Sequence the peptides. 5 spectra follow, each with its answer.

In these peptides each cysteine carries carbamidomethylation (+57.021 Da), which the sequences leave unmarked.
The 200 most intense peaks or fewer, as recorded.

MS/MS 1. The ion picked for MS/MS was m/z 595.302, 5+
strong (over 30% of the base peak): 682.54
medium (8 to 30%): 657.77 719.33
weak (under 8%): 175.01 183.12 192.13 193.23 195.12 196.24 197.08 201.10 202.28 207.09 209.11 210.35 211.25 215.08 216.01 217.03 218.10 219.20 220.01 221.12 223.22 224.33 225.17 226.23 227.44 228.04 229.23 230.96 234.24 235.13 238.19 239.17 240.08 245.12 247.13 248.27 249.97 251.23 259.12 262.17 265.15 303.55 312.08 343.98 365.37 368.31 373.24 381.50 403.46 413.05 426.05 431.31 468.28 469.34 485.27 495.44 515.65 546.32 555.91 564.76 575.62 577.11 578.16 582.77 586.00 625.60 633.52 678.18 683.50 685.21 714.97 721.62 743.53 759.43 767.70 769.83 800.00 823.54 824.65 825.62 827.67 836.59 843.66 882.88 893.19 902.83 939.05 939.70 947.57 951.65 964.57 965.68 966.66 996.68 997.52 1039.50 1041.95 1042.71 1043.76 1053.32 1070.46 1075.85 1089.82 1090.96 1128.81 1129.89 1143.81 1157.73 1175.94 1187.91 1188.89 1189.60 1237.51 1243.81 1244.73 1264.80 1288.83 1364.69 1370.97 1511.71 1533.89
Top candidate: VFVEDDRLTLVSLNKDYDDLHFYR
Est. probability: 0.90
Calculated monoisotopic mass: 2971.4716 Da
Source protein: Phage cI-like repressor (NWMN_1921, A0A0H3KDZ7)
Taxon: Staphylococcus aureus
Neutral mass: 2971.474 Da
Explained peaks: 368.31 = y5^2; 965.68 = y7; 966.66 = y7 M+1

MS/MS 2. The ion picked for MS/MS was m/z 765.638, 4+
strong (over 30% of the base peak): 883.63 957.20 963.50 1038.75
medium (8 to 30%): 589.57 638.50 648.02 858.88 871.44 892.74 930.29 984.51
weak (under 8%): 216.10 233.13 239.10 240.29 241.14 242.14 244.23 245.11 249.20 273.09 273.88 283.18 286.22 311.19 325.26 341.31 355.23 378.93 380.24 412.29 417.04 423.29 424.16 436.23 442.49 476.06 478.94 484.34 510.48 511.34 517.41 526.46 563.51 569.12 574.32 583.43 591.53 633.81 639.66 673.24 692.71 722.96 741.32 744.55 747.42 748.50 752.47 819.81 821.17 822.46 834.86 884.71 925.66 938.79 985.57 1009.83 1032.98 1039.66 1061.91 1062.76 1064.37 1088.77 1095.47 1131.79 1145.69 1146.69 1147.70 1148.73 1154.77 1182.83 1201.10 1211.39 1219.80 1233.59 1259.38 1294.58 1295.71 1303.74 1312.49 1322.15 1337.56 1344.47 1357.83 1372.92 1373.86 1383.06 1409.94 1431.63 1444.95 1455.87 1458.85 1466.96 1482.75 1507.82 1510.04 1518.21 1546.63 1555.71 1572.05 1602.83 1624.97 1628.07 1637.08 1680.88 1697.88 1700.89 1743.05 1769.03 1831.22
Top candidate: TALLKDNDIYFPEELKSAEDQLFTMK
Est. probability: 0.90
Calculated monoisotopic mass: 3058.5209 Da
Source protein: Poly(ribitol-phosphate) beta-N-acetylglucosaminyltransferase TarS (tarS, A0A0H3JPC6)
Taxon: Staphylococcus aureus
Neutral mass: 3058.523 Da
Explained peaks: 574.32 = b10^2; 589.57 = y15^3; 638.50 = y16^3; 648.02 = b11^2; 692.71 = y17^3; 834.86 = y14^2; 871.44 = b8; 883.63 = y15^2; 925.66 = y23^3; 957.20 = y16^2; 963.50 = y24^3; 984.51 = b9; 985.57 = b9 M+1; 1038.75 = y17^2; 1147.70 = b10; 1148.73 = b10 M+1; 1294.58 = b11; 1295.71 = b11 M+1

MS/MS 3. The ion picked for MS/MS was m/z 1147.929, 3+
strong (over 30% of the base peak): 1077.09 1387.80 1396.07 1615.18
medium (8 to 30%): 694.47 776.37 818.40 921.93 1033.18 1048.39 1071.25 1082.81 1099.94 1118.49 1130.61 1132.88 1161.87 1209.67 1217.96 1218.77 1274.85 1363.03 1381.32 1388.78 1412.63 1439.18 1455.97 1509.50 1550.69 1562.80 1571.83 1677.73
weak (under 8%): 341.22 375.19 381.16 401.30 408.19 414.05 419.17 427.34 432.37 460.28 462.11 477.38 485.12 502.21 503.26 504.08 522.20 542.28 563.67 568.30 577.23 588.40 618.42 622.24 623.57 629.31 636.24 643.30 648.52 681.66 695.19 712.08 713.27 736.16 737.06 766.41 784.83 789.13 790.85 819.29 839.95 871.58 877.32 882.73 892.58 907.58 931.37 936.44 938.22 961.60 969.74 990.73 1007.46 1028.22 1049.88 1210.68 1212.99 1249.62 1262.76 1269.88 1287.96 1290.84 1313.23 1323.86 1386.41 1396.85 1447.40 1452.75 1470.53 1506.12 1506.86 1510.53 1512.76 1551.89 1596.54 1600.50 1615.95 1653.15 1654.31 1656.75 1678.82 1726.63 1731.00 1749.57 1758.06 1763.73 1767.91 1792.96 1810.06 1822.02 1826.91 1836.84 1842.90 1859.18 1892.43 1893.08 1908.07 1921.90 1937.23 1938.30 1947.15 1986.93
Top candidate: VNPNNIELIISAVKEEQYPETELSEVALSGR
Est. probability: 0.99
Calculated monoisotopic mass: 3440.7675 Da
Source protein: Probable GTP-binding protein EngB (engB, A6QHK7)
Taxon: Staphylococcus aureus
Neutral mass: 3440.765 Da
Explained peaks: 503.26 = y5; 694.47 = y13^2; 776.37 = y14^2; 818.40 = y8; 819.29 = y8 M+1; 839.95 = y15^2; 882.73 = b16^2; 1007.46 = b9; 1028.22 = b18^2; 1033.18 = y18^2; 1082.81 = y19^2; 1118.49 = y20^2; 1161.87 = y21^2 or y11; 1217.96 = y22^2; 1274.85 = y23^2; 1290.84 = y12; 1387.80 = y13; 1388.78 = y13 M+1; 1396.07 = y25^2; 1509.50 = y27^2; 1550.69 = y14; 1551.89 = y14 M+1; 1562.80 = b28^2; 1615.18 = y29^2

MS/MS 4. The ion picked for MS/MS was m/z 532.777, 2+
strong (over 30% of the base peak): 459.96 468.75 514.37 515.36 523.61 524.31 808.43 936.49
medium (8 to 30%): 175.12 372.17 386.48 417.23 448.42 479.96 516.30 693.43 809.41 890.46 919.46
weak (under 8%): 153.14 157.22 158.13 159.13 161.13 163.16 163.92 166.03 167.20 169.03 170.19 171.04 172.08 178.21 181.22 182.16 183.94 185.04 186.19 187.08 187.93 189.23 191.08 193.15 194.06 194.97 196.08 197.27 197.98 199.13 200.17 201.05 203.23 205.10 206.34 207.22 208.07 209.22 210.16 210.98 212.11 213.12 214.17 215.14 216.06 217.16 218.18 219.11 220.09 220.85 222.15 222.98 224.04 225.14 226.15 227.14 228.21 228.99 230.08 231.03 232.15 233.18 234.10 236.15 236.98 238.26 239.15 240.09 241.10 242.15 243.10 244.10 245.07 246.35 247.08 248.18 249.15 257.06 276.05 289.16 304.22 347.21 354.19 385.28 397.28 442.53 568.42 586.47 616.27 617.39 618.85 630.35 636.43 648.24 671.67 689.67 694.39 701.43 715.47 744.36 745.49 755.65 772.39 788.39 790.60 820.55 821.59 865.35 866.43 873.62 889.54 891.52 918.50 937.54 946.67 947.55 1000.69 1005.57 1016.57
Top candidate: KQDFENKR
Est. probability: 0.95
Calculated monoisotopic mass: 1063.5411 Da
Source protein: Uncharacterized protein (NWMN_0651, A0A0H3K7G8)
Taxon: Staphylococcus aureus
Neutral mass: 1063.539 Da
Explained peaks: 175.12 = y1; 239.15 = b2-18; 240.09 = b2-17; 257.06 = b2; 347.21 = y5^2; 354.19 = b3-18; 372.17 = b3; 417.23 = y3; 459.96 = y7-18^2; 468.75 = y7^2; 523.61 = parent-18^2; 648.24 = b5; 693.43 = y5; 694.39 = y5 M+1; 744.36 = b6-18; 808.43 = y6; 809.41 = y6 M+1; 890.46 = b7; 891.52 = b7 M+1; 918.50 = y7-18; 919.46 = y7-17; 936.49 = y7; 937.54 = y7 M+1

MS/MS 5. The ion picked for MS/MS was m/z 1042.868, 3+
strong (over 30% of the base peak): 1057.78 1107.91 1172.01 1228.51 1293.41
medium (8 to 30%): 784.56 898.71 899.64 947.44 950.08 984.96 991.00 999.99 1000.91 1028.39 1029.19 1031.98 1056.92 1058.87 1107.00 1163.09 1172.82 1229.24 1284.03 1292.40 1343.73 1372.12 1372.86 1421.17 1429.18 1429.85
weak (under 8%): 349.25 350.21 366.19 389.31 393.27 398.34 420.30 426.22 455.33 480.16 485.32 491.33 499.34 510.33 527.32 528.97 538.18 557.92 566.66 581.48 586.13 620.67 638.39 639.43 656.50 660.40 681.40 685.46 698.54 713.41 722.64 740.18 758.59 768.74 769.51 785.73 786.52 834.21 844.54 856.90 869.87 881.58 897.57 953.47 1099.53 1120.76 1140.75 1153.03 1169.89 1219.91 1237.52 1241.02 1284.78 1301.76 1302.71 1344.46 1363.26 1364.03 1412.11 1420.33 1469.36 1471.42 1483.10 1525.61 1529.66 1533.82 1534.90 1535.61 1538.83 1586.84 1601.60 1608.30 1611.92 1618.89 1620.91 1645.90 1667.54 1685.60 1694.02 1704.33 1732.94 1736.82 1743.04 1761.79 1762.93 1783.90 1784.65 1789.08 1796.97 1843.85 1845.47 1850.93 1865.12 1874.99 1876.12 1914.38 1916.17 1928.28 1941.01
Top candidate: ATLNGSELEVDTTEIQNAALPNNKVESLR
Est. probability: 0.99
Calculated monoisotopic mass: 3125.5841 Da
Source protein: UDP-N-acetylglucosamine 1-carboxyvinyltransferase (murZ, A0A8G2M9F8)
Taxon: Staphylococcus aureus
Neutral mass: 3125.582 Da
Explained peaks: 527.32 = b6-17; 528.97 = y9^2; 834.21 = y15^2; 898.71 = y16^2; 899.64 = b17-18^2; 991.00 = y18-17^2 or y18-18^2; 999.99 = y18^2; 1056.92 = y19^2; 1107.00 = y20^2; 1292.40 = y23^2; 1420.33 = b27^2; 1421.17 = y26^2

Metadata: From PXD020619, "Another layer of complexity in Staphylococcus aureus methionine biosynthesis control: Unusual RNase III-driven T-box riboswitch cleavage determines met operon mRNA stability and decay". The biological source of the sample is Staphylococcus aureus subsp. aureus str. Newman. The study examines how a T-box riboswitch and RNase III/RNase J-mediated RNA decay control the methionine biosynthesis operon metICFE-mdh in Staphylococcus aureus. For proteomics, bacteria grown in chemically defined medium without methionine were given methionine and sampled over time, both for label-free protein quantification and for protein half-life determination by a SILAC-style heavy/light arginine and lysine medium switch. The proteins underwent trypsin digestion. Fragment tolerance: 0.5 m/z.